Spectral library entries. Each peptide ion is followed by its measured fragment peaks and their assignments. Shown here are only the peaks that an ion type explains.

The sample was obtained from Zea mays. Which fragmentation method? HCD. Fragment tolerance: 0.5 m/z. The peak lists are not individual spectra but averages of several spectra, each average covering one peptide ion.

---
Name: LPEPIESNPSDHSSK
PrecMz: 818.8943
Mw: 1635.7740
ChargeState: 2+
mz: [211.18,321.22,409.25,590.52,640.59,649.58,659.16,757.47,758.47,762.65,940.52,958.50,1087.57,1088.59,1200.66,1297.65,1298.68,1408.68]
h: [0.53,0.16,0.42,0.07,0.27,1.00,0.13,0.76,0.31,0.50,0.11,0.44,0.38,0.20,0.13,0.89,0.56,0.14]
assignment: ["b2","y3","a4","b11^2","y12-H2O^2","y12^2","b12^2","y7","y7+i","y14^2","y9-H2O","y9","y10","y10+i","y11","y12","y12+i","y13-H2O"]
Reliability: very high

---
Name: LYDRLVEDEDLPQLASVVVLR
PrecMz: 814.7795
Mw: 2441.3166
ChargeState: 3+
mz: [175.19,249.20,486.55,541.53,585.45,625.11,672.53,673.50,742.56,743.61,744.57,760.54,761.47,856.64,857.62,889.56,967.65,984.70,1004.62,1005.61,1081.77,1082.79,1248.67,1249.67,1361.77,1362.75]
h: [0.18,0.09,0.14,0.38,0.10,0.11,0.35,0.15,0.07,0.68,0.17,0.17,0.06,0.58,0.26,0.14,0.10,0.15,0.19,0.10,0.65,0.31,1.00,0.37,0.53,0.25]
assignment: ["y1","a2","y4","y10^2","y5","b10^2","y6","y6+i","b6-H2O","y7","y7+i","b6","b6+i","y8","y8+i","b7","y9-NH3","y9","b8","b8+i","y10","y10+i","b10","b10+i","b11","b11+i"]
Reliability: very high